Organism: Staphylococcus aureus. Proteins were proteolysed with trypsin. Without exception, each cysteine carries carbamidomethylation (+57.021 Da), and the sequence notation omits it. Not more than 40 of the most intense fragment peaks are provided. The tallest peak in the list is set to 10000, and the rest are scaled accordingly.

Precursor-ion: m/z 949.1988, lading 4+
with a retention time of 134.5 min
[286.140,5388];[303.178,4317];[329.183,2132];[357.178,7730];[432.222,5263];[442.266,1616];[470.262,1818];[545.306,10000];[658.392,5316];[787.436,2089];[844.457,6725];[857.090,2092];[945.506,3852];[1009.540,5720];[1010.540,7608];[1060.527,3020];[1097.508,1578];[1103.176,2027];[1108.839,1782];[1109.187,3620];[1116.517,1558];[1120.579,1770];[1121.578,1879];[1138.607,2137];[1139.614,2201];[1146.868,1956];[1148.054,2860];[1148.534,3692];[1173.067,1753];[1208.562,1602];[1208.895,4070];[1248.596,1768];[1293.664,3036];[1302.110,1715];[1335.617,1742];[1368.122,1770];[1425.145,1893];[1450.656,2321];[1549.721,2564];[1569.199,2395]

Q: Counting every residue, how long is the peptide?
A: 36 residues long.

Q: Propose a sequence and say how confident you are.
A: GIDAIGQAYHSGDTITGSTVHYVDSGMDTGEIIEQR
Chance of being right: 99%

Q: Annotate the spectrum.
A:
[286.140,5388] [b(3)];[303.178,4317] [y(2)];[329.183,2132] [a(4)];[357.178,7730] [b(4)];[432.222,5263] [y(3)];[442.266,1616] [a(5)];[470.262,1818] [b(5)];[545.306,10000] [y(4)];[658.392,5316] [y(5)];[787.436,2089] [y(6)];[844.457,6725] [y(7)];[857.090,2092] [?];[945.506,3852] [y(8)];[1009.540,5720] [?];[1010.540,7608] [?];[1060.527,3020] [y(9)];[1097.508,1578] [y(20)(2+)];[1103.176,2027] [?];[1108.839,1782] [y(31)(3+)];[1109.187,3620] [?];[1116.517,1558] [?];[1120.579,1770] [?];[1121.578,1879] [?];[1138.607,2137] [?];[1139.614,2201] [?];[1146.868,1956] [?];[1148.054,2860] [?];[1148.534,3692] [?];[1173.067,1753] [?];[1208.562,1602] [y(34)(3+)];[1208.895,4070] [y(34)(3+) iso1];[1248.596,1768] [y(11)];[1293.664,3036] [?];[1302.110,1715] [b(26)(2+)];[1335.617,1742] [y(12)];[1368.122,1770] [?];[1425.145,1893] [b(28)(2+)];[1450.656,2321] [y(13)];[1549.721,2564] [y(14)];[1569.199,2395] [?]

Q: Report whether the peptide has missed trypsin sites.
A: Count: 0.

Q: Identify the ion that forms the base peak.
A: The peak at m/z 545.306 is assigned to y(4), which represents the last 4 residues (IEQR), charge 1+.

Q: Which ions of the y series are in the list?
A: y2, y3, y4, y5, y6, y7, y8, y9, y11, y12, y13, y14, y20, y31 and y34.